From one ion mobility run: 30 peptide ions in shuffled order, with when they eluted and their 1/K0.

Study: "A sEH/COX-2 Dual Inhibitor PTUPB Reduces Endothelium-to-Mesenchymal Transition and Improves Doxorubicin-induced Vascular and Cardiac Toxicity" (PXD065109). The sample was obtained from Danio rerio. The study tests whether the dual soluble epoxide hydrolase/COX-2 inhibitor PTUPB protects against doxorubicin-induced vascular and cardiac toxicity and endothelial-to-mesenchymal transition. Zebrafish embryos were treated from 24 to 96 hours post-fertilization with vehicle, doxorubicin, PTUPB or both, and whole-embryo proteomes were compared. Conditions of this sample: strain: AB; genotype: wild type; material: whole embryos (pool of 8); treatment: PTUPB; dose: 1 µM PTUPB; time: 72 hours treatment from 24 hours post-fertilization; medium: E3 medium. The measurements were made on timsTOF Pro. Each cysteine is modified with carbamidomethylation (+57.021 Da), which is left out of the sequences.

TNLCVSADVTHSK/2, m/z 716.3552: 26.7 min, 1/K0 0.997
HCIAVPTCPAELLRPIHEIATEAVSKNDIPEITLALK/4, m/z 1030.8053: 69.7 min, 1/K0 1.088
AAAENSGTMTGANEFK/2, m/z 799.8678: 26.6 min, 1/K0 0.986
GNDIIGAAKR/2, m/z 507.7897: 22.6 min, 1/K0 0.835
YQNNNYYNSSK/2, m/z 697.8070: 20.0 min, 1/K0 0.928
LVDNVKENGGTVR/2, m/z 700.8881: 21.9 min, 1/K0 0.968
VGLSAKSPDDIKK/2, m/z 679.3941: 23.3 min, 1/K0 0.973
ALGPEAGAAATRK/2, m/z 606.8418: 21.4 min, 1/K0 0.941
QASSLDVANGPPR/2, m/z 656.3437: 27.1 min, 1/K0 0.890
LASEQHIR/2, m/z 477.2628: 18.2 min, 1/K0 0.770
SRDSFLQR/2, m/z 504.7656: 63.7 min, 1/K0 0.807
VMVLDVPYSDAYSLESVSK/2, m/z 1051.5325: 67.0 min, 1/K0 1.171
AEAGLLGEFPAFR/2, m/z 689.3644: 67.7 min, 1/K0 0.944
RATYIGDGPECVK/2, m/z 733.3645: 25.7 min, 1/K0 0.966
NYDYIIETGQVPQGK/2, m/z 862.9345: 53.2 min, 1/K0 1.047
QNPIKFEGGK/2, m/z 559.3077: 24.4 min, 1/K0 0.836
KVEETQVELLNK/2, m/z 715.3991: 62.9 min, 1/K0 0.962
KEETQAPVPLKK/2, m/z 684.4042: 22.0 min, 1/K0 0.954
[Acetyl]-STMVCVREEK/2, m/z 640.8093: 27.5 min, 1/K0 0.932
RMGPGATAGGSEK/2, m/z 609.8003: 17.4 min, 1/K0 0.874
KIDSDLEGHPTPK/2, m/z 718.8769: 22.4 min, 1/K0 0.972
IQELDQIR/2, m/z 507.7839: 29.8 min, 1/K0 0.808
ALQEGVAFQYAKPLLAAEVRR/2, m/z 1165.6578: 68.4 min, 1/K0 1.306
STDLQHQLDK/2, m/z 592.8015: 22.7 min, 1/K0 0.876
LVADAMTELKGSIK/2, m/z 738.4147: 67.8 min, 1/K0 1.028
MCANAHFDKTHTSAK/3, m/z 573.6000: 19.2 min, 1/K0 0.820
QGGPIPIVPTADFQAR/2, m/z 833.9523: 63.3 min, 1/K0 1.020
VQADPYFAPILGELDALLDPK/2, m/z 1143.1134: 68.6 min, 1/K0 1.279
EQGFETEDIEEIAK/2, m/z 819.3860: 54.5 min, 1/K0 1.066
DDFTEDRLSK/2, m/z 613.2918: 25.3 min, 1/K0 0.882